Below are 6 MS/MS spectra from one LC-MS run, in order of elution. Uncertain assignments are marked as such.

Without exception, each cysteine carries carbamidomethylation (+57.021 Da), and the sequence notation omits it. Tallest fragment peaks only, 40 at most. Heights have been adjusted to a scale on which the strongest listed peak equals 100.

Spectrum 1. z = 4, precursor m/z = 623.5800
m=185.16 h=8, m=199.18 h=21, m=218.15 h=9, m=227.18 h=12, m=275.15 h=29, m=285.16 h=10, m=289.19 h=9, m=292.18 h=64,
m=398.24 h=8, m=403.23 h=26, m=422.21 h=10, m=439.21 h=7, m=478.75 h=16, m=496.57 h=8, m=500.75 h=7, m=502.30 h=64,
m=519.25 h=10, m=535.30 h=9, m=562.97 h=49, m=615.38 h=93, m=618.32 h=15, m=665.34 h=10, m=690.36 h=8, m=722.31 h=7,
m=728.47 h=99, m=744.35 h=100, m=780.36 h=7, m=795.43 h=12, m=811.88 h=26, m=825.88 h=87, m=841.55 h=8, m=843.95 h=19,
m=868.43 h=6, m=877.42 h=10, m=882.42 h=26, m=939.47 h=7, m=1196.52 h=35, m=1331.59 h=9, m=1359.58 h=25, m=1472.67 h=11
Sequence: [+26.0157]-HKPEFTPHVDTGDYIIIVNAAK
Match confidence: 65%
Also possible: anything else - 35%
Observed mass: 2490.291 Da
Peak identities:
m=185.16 h=8 unassigned, m=199.18 h=21 int II-28, m=218.15 h=9 y2, m=227.18 h=12 int II, m=275.15 h=29 b2-17, m=285.16 h=10 int VNA, m=289.19 h=9 y3, m=292.18 h=64 b2,
m=398.24 h=8 int IVNA, m=403.23 h=26 y4, m=422.21 h=10 unassigned, m=439.21 h=7 unassigned, m=478.75 h=16 unassigned, m=496.57 h=8 b13^3, m=500.75 h=7 b8^2, m=502.30 h=64 y5,
m=519.25 h=10 unassigned, m=535.30 h=9 unassigned, m=562.97 h=49 unassigned, m=615.38 h=93 y6, m=618.32 h=15 unassigned, m=665.34 h=10 b5, m=690.36 h=8 unassigned, m=722.31 h=7 unassigned,
m=728.47 h=99 y7, m=744.35 h=100 b13^2, m=780.36 h=7 unassigned, m=795.43 h=12 unassigned, m=811.88 h=26 unassigned, m=825.88 h=87 b14^2, m=841.55 h=8 y8, m=843.95 h=19 unassigned,
m=868.43 h=6 unassigned, m=877.42 h=10 unassigned, m=882.42 h=26 b15^2, m=939.47 h=7 unassigned, m=1196.52 h=35 unassigned, m=1331.59 h=9 unassigned, m=1359.58 h=25 unassigned, m=1472.67 h=11 unassigned

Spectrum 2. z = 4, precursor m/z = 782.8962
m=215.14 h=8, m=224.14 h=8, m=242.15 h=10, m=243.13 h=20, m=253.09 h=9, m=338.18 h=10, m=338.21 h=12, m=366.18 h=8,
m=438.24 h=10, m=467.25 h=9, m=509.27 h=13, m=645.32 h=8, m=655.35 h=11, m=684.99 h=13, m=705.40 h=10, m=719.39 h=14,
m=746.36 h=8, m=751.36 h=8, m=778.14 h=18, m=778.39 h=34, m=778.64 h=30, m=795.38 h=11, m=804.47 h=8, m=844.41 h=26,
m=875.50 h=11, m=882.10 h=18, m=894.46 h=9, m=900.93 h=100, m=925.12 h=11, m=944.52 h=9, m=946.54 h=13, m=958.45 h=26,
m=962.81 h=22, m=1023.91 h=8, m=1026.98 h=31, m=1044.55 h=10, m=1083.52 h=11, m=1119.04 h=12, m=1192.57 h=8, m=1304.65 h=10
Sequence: QILEIFFAIHDPTTPDRQGNDVGPQYR as its M+1 isotope
Match confidence: 99%
Formula: C140H211N39O43 | Theoretical neutral mass: 3126.5523 Da | Intensity explained: 84% | Backbone bonds with an ion: 14 of 26 | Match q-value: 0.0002 | Observed mass: 3127.556 Da (M+1 peak) | Residues the ladder does not order: Q1-I2, P12-T14, P15-D16, R17-D21, V22-Q25, Y26-R27
Peak identities:
m=215.14 h=8 int LE-28, m=224.14 h=8 b2-18, m=242.15 h=10 b2, m=243.13 h=20 int LE, m=253.09 h=9 int HD, m=338.18 h=10 y2, m=338.21 h=12 b3-17, m=366.18 h=8 int FFA,
m=438.24 h=10 unassigned, m=467.25 h=9 b4-17, m=509.27 h=13 unassigned, m=645.32 h=8 y11^2, m=655.35 h=11 b11-18^2, m=684.99 h=13 y18^3, m=705.40 h=10 unassigned, m=719.39 h=14 y6,
m=746.36 h=8 y20^3, m=751.36 h=8 y13^2, m=778.14 h=18 parent-18^4, m=778.39 h=34 parent-17^4, m=778.64 h=30 parent-17^4 13C, m=795.38 h=11 y21^3, m=804.47 h=8 unassigned, m=844.41 h=26 y22^3,
m=875.50 h=11 unassigned, m=882.10 h=18 y23^3, m=894.46 h=9 unassigned, m=900.93 h=100 y16^2, m=925.12 h=11 y24^3, m=944.52 h=9 b8-18, m=946.54 h=13 unassigned, m=958.45 h=26 y17^2,
m=962.81 h=22 y25^3, m=1023.91 h=8 unassigned, m=1026.98 h=31 y18^2, m=1044.55 h=10 unassigned, m=1083.52 h=11 y19^2, m=1119.04 h=12 y20^2, m=1192.57 h=8 y21^2, m=1304.65 h=10 unassigned

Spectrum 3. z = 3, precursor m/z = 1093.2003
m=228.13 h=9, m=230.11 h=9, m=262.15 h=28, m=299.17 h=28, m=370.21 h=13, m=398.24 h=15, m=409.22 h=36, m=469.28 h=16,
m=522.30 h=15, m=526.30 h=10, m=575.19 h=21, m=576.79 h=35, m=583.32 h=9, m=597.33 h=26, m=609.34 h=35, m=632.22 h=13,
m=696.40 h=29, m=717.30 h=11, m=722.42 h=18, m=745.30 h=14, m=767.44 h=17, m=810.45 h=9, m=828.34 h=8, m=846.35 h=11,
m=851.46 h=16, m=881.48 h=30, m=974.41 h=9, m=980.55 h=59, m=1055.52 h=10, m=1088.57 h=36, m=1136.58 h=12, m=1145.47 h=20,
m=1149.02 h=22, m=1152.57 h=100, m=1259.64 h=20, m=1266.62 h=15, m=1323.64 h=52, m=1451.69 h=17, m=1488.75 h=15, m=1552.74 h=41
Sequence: AVGAVAQVAGGVPAMCDGITQGNPGM[+15.9949]ELSLFSR as its M+1 isotope
Match confidence: 99%
Formula: C138H226N40O46S3 | Theoretical neutral mass: 3275.5737 Da | Intensity explained: 88% | Backbone bonds with an ion: 21 of 32 | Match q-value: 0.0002 | Observed mass: 3276.579 Da (M+1 peak) | Residues the ladder does not order: A1-G3, P13-I19, G25-M26, S32-R33
Peak identities:
m=228.13 h=9 b3, m=230.11 h=9 int TQ, m=262.15 h=28 y2, m=299.17 h=28 b4, m=370.21 h=13 int AVAQ, m=398.24 h=15 b5, m=409.22 h=36 y3, m=469.28 h=16 b6,
m=522.30 h=15 y4, m=526.30 h=10 unassigned, m=575.19 h=21 int PAMCD, m=576.79 h=35 y10^2, m=583.32 h=9 unassigned, m=597.33 h=26 b7, m=609.34 h=35 y5, m=632.22 h=13 int PAMCDG,
m=696.40 h=29 b8, m=717.30 h=11 unassigned, m=722.42 h=18 y6, m=745.30 h=14 unassigned, m=767.44 h=17 b9, m=810.45 h=9 unassigned, m=828.34 h=8 unassigned, m=846.35 h=11 unassigned,
m=851.46 h=16 y7, m=881.48 h=30 b11, m=974.41 h=9 unassigned, m=980.55 h=59 b12, m=1055.52 h=10 y9, m=1088.57 h=36 y10-64, m=1136.58 h=12 unassigned, m=1145.47 h=20 unassigned,
m=1149.02 h=22 y21^2, m=1152.57 h=100 y10, m=1259.64 h=20 y12-64, m=1266.62 h=15 y11, m=1323.64 h=52 y12, m=1451.69 h=17 y13, m=1488.75 h=15 y14-64, m=1552.74 h=41 y14

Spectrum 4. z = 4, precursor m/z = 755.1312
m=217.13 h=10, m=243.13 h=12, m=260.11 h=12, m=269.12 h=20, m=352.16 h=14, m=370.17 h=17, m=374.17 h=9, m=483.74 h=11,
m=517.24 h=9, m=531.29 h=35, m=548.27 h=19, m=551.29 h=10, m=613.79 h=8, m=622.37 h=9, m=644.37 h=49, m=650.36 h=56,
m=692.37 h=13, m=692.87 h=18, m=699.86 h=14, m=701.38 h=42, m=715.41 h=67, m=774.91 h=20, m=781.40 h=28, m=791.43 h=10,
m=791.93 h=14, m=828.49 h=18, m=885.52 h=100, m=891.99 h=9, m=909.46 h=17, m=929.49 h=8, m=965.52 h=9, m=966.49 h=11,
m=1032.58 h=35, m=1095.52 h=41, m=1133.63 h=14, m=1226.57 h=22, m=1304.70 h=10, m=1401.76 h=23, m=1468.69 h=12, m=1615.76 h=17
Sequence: VHGLSGVMQGEMLEFPGNTFGLALNLER as its M+1 isotope
Match confidence: 99%
Formula: C133H210N36O40S2 | Theoretical neutral mass: 3015.4946 Da | Intensity explained: 90% | Backbone bonds with an ion: 17 of 27 | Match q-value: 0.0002 | Observed mass: 3016.496 Da (M+1 peak) | Residues the ladder does not order: V1-G6, L13-E14, G17-N18, N25-R28
Peak identities:
m=217.13 h=10 unassigned, m=243.13 h=12 int LE, m=260.11 h=12 int MQ, m=269.12 h=20 int PGN, m=352.16 h=14 unassigned, m=370.17 h=17 int PGNT, m=374.17 h=9 int EML, m=483.74 h=11 b10^2,
m=517.24 h=9 int PGNTF, m=531.29 h=35 y4, m=548.27 h=19 b11^2, m=551.29 h=10 b6, m=613.79 h=8 b12^2, m=622.37 h=9 a7, m=644.37 h=49 y5, m=650.36 h=56 b7,
m=692.37 h=13 y13-18^2, m=692.87 h=18 y13-17^2, m=699.86 h=14 unassigned, m=701.38 h=42 y13^2, m=715.41 h=67 y6, m=774.91 h=20 y14^2, m=781.40 h=28 b8, m=791.43 h=10 unassigned,
m=791.93 h=14 unassigned, m=828.49 h=18 y7, m=885.52 h=100 y8, m=891.99 h=9 unassigned, m=909.46 h=17 b9, m=929.49 h=8 unassigned, m=965.52 h=9 unassigned, m=966.49 h=11 b10,
m=1032.58 h=35 y9, m=1095.52 h=41 b11, m=1133.63 h=14 y10, m=1226.57 h=22 b12, m=1304.70 h=10 y12, m=1401.76 h=23 y13, m=1468.69 h=12 b14, m=1615.76 h=17 b15

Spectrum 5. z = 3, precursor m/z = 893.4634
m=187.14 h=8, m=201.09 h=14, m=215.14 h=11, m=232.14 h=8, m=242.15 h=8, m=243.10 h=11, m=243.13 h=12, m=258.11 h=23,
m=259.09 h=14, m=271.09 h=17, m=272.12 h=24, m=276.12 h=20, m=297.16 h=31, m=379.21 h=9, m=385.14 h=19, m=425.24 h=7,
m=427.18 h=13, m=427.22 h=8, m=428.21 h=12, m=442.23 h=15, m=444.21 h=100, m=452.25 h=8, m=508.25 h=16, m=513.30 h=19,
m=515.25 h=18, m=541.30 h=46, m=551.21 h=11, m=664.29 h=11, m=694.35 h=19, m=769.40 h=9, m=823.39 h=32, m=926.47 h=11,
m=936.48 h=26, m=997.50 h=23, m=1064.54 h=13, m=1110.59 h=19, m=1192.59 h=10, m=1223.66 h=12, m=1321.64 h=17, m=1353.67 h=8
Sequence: AEALGVPVLDEAGMLALLAEAGAAPAQE as its M+1 isotope
Match confidence: 90%
Formula: C117H193N29O40S | Theoretical neutral mass: 2676.3680 Da | Intensity explained: 51% | Backbone bonds with an ion: 8 of 27 | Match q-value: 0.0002 | Observed mass: 2677.368 Da (M+1 peak) | Residues the ladder does not order: A1-E2, L4-G5, P7-M14, L15-A23, P25-A26, Q27-E28
Peak identities:
m=187.14 h=8 unassigned, m=201.09 h=14 b2, m=215.14 h=11 unassigned, m=232.14 h=8 unassigned, m=242.15 h=8 int ALG, m=243.10 h=11 unassigned, m=243.13 h=12 unassigned, m=258.11 h=23 y2-18,
m=259.09 h=14 y2-17, m=271.09 h=17 unassigned, m=272.12 h=24 b3, m=276.12 h=20 y2, m=297.16 h=31 int PAQ, m=379.21 h=9 unassigned, m=385.14 h=19 unassigned, m=425.24 h=7 int PVLD,
m=427.18 h=13 y4-17, m=427.22 h=8 unassigned, m=428.21 h=12 unassigned, m=442.23 h=15 b5, m=444.21 h=100 y4, m=452.25 h=8 unassigned, m=508.25 h=16 unassigned, m=513.30 h=19 a6,
m=515.25 h=18 y5, m=541.30 h=46 b6, m=551.21 h=11 unassigned, m=664.29 h=11 unassigned, m=694.35 h=19 unassigned, m=769.40 h=9 unassigned, m=823.39 h=32 unassigned, m=926.47 h=11 unassigned,
m=936.48 h=26 unassigned, m=997.50 h=23 unassigned, m=1064.54 h=13 unassigned, m=1110.59 h=19 unassigned, m=1192.59 h=10 unassigned, m=1223.66 h=12 unassigned, m=1321.64 h=17 unassigned, m=1353.67 h=8 b14

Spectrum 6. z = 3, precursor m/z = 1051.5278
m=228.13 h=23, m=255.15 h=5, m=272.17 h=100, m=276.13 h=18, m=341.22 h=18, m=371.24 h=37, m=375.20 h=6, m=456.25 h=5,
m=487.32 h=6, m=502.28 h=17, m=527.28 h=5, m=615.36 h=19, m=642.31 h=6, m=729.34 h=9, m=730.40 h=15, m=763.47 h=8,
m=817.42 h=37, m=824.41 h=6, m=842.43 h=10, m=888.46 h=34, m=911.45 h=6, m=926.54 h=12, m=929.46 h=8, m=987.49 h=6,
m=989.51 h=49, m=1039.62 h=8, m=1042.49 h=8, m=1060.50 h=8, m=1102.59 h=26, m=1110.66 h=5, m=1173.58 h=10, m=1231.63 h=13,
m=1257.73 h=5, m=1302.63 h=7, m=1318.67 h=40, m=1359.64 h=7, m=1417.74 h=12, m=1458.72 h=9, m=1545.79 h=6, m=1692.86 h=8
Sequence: NLIDADSLSMIEGVFQVSELTASDIMVPR as its M+2 isotope
Match confidence: 99%
Formula: C136H224N34O47S2 | Theoretical neutral mass: 3149.5625 Da | Intensity explained: 92% | Backbone bonds with an ion: 26 of 28 | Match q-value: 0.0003 | Observed mass: 3151.562 Da (M+2 peak) | Residues the ladder does not order: N1-L2, P28-R29
Peak identities:
m=228.13 h=23 b2, m=255.15 h=5 y2-17, m=272.17 h=100 y2, m=276.13 h=18 int FQ, m=341.22 h=18 b3, m=371.24 h=37 y3, m=375.20 h=6 int VFQ, m=456.25 h=5 b4,
m=487.32 h=6 unassigned, m=502.28 h=17 y4, m=527.28 h=5 b5, m=615.36 h=19 y5, m=642.31 h=6 b6, m=729.34 h=9 b7, m=730.40 h=15 y6, m=763.47 h=8 unassigned,
m=817.42 h=37 y7, m=824.41 h=6 b8-18, m=842.43 h=10 b8, m=888.46 h=34 y8, m=911.45 h=6 b9-18, m=926.54 h=12 unassigned, m=929.46 h=8 b9, m=987.49 h=6 unassigned,
m=989.51 h=49 y9, m=1039.62 h=8 unassigned, m=1042.49 h=8 b10-18, m=1060.50 h=8 b10, m=1102.59 h=26 y10, m=1110.66 h=5 unassigned, m=1173.58 h=10 b11, m=1231.63 h=13 y11,
m=1257.73 h=5 unassigned, m=1302.63 h=7 b12, m=1318.67 h=40 y12, m=1359.64 h=7 b13, m=1417.74 h=12 y13, m=1458.72 h=9 b14, m=1545.79 h=6 y14, m=1692.86 h=8 y15

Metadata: Sample from Cupriavidus necator H16. Sample details: strain: H16 (DSM 428); genome: GCA_000009285.2; material: whole cells; setting: chemostat steady state; medium: minimal medium, ammonium limitation (fructose carbon source); dilution rate: 0.20 per hour. Digestion enzyme: trypsin. How were the spectra acquired? On Q Exactive HF, using HCD.